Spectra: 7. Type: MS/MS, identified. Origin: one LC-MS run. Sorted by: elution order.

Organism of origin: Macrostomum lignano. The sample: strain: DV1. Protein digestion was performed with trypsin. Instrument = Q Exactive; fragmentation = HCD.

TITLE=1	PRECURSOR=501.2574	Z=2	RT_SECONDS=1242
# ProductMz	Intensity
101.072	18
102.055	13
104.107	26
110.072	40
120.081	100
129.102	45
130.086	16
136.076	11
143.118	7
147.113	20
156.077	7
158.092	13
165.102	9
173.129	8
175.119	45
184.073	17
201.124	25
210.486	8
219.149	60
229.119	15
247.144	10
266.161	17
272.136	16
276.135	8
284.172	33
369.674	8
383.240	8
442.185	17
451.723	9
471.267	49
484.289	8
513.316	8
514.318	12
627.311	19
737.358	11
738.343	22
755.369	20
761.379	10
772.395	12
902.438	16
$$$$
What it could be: {"VFQDEVHK": "99%"}
Elemental formula: C45H68N12O14
Mass error: +2.4 ppm
Intensity explained: 66%
Residues whose order the peaks leave open: D4-E5
What each peak is:
y1 147.113
y2 284.172
y3 383.240
y5 627.311
y6 755.369
y7 902.438
y7²⁺ 451.723
b2 247.144
y1-H2O 129.102
y1-NH3 130.086
y2-H2O 266.161
y6-H2O 737.358
y6-NH3 738.343
y6-NH3²⁺ 369.674
a2 219.149
EV-CO internal 201.124
EV internal 229.119
FQ internal 276.135
immonium Q 101.072
immonium E 102.055
immonium H 110.072
immonium F 120.081

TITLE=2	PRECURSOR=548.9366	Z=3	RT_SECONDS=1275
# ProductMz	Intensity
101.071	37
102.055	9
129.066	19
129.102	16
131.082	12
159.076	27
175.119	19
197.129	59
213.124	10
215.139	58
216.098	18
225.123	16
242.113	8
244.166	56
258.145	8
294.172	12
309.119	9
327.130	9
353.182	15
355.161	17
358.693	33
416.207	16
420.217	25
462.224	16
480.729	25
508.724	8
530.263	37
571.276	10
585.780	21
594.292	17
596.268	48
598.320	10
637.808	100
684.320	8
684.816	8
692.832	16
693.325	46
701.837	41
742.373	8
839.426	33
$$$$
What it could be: {"EIQSQVEDEQRQR": "99%"}
Elemental formula: C65H109N23O27
Mass error: +1.0 ppm
Intensity explained: 56%
Residues whose order the peaks leave open: E1-I2, Q10-Q12
What each peak is:
y1 175.119
y4²⁺ 294.172
y5²⁺ 358.693
y6²⁺ 416.207
y7²⁺ 480.729
y8²⁺ 530.263
y9²⁺ 594.292
y10²⁺ 637.808
y11²⁺ 701.837
y9-NH3²⁺ 585.780
y11-H2O²⁺ 692.832
y11-NH3²⁺ 693.325
b2-H2O 225.123
b3-H2O 353.182
a1 102.055
a2 215.139
QS internal 216.098
immonium Q 101.071

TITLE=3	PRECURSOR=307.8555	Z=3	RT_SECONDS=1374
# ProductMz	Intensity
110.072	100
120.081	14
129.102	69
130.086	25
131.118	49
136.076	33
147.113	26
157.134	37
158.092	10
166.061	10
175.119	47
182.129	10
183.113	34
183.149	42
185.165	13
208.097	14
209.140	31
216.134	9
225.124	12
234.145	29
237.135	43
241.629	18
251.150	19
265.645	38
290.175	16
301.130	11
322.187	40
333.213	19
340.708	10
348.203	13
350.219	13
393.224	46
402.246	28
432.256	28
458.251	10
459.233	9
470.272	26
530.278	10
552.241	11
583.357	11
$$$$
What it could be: {"LQPIHVSK": "99%"}
Elemental formula: C42H72N12O11
Mass error: +0.3 ppm
Intensity explained: 35%
Residues whose order the peaks leave open: L1-Q2
What each peak is:
y1 147.113
y2 234.145
y3 333.213
y4 470.272
y5 583.357
y6²⁺ 340.708
y1-H2O 129.102
y1-NH3 130.086
y2-H2O 216.134
b2-NH3 225.124
PIH internal 348.203
IHV internal 350.219
immonium H 110.072

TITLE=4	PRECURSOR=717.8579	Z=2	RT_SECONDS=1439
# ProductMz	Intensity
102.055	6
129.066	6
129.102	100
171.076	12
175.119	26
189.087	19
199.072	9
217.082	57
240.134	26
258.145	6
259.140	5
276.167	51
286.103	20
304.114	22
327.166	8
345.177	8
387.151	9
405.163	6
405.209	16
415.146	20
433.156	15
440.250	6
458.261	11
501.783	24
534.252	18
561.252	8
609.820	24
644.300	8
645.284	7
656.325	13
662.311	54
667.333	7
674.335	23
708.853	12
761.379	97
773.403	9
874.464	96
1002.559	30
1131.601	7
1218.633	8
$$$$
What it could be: {"TDSEKLVQEETR": "99%"}
Elemental formula: C58H99N17O25
Mass error: +1.0 ppm
Intensity explained: 86%
Residues whose order the peaks leave open: none
What each peak is:
y1 175.119
y2 276.167
y3 405.209
y4 534.252
y5 662.311
y6 761.379
y7 874.464
y8 1002.559
y8²⁺ 501.783
y9 1131.601
y10 1218.633
y10²⁺ 609.820
y11²⁺ 667.333
b2 217.082
b3 304.114
b4 433.156
b5 561.252
b6 674.335
b7 773.403
y2-NH3 259.140
y5-H2O 644.300
y5-NH3 645.284
b2-H2O 199.072
b3-H2O 286.103
b4-H2O 415.146
b6-H2O 656.325
a2 189.087
a4 405.163
parent-H2O²⁺ 708.853
EK-H2O internal 240.134
EK internal 258.145
SEK-H2O internal 327.166
SEK internal 345.177
QEE internal 387.151
SEKL internal 458.261
immonium E 102.055

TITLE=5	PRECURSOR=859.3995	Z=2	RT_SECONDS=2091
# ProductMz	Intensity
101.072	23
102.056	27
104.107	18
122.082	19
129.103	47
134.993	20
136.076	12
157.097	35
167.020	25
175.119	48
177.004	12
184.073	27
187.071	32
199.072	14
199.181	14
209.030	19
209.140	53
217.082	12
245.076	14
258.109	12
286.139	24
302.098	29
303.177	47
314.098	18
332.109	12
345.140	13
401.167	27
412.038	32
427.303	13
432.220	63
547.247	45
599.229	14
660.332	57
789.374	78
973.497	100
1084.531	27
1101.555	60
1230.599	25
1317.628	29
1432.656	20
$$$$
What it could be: {"VGEDSEQLAELDEQR": "99%"}
Elemental formula: C69H112N20O31
Mass error: +2.4 ppm
Intensity explained: 78%
Residues whose order the peaks leave open: V1-G2, L8-A9
What each peak is:
y1 175.119
y2 303.177
y3 432.220
y4 547.247
y5 660.332
y6 789.374
y8 973.497
y9 1101.555
y10 1230.599
y11 1317.628
y12 1432.656
b2 157.097
b3 286.139
b4 401.167
y9-NH3 1084.531
b6-H2O 599.229
a2 129.103
GE internal 187.071
SE-H2O internal 199.072
SE internal 217.082
ED internal 245.076
EQ internal 258.109
GED internal 302.098
EDS-H2O internal 314.098
EDS internal 332.109
SEQ internal 345.140
immonium Q 101.072
immonium E 102.056

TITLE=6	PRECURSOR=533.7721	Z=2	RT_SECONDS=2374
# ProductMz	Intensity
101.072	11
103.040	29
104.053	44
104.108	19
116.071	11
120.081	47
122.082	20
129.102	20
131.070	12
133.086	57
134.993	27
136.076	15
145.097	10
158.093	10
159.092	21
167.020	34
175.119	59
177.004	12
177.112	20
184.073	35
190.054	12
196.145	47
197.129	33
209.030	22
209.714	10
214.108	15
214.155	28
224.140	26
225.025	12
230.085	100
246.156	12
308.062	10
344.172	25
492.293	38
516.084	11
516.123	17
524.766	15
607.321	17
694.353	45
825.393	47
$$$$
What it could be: {"QLMSDFVAR": "99%"}
Elemental formula: C46H75N13O14S
Mass error: +1.8 ppm
Intensity explained: 38%
Residues whose order the peaks leave open: Q1-L2, F6-V7
What each peak is:
y1 175.119
y2 246.156
y4 492.293
y5 607.321
y6 694.353
y7 825.393
y1-NH3 158.093
b2-H2O 224.140
a1 101.072
a2 214.155
parent-H2O²⁺ 524.766
immonium M 104.053
immonium F 120.081

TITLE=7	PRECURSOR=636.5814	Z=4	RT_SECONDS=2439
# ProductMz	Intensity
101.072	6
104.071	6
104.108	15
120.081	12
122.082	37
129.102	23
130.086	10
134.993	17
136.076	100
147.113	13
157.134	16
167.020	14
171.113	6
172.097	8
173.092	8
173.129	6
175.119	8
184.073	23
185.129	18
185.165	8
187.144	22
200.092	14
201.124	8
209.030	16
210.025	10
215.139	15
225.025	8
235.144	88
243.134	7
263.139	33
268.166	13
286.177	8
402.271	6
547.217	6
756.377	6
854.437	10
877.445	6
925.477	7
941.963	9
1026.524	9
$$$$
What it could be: {"YVIATLEEIDNKQTAGEHEAAIK": "90%"}
Elemental formula: C111H179N29O39
Mass error: +2.0 ppm
Intensity explained: 66%
Residues whose order the peaks leave open: Y1-V2, I3-L6, E8-I9, D10-Q13, G16-E19, A20-I22
What each peak is:
y1 147.113
y4 402.271
y8 854.437
y9 925.477
y10 1026.524
y14²⁺ 756.377
y16²⁺ 877.445
y17²⁺ 941.963
b2 263.139
y1-H2O 129.102
y1-NH3 130.086
a2 235.144
IA-CO internal 157.134
AT internal 173.092
IA internal 185.129
TL-CO internal 187.144
TL internal 215.139
LE internal 243.134
IAT-H2O internal 268.166
IAT internal 286.177
immonium Q 101.072
immonium Y 136.076